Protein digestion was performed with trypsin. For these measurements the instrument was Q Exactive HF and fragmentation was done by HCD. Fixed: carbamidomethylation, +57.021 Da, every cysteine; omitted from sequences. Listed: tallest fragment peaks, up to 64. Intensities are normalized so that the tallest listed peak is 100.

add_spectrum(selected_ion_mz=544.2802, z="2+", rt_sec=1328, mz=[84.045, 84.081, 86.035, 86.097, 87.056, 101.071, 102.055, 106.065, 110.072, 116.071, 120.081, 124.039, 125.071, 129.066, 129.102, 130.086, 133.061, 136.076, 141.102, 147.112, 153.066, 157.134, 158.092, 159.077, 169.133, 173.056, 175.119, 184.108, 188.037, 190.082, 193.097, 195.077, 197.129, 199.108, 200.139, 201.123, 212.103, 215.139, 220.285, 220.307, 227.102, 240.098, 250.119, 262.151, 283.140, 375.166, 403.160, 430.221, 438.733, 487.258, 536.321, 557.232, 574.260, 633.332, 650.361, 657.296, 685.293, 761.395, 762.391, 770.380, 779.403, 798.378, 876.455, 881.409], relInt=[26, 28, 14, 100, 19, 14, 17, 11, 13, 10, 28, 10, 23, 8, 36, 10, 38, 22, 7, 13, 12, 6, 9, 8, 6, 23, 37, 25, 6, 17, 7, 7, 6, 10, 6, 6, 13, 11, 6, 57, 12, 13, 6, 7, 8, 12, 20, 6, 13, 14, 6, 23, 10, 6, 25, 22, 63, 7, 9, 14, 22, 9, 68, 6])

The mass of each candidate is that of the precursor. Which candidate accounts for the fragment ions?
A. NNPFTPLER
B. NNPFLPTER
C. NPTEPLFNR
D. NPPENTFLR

D, i.e. NPPENTFLR. Matching b and y ions: 3 for A, 2 for B, 5 for C and 8 for D.

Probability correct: 0.99
Assignments: 175.119 -> y1, 536.321 -> y4, 650.361 -> y5, 779.403 -> y6, 876.455 -> y7, 438.733 -> y7^2+, 487.258 -> y8^2+, 212.103 -> b2, 158.092 -> y1-NH3, 633.332 -> y5-NH3, 761.395 -> y6-H2O, 430.221 -> y7-NH3^2+, 195.077 -> b2-NH3, 87.056 -> a1, 184.108 -> a2, 84.045 -> immonium E-H2O, 86.097 -> immonium L/I, 102.055 -> immonium E, 120.081 -> immonium F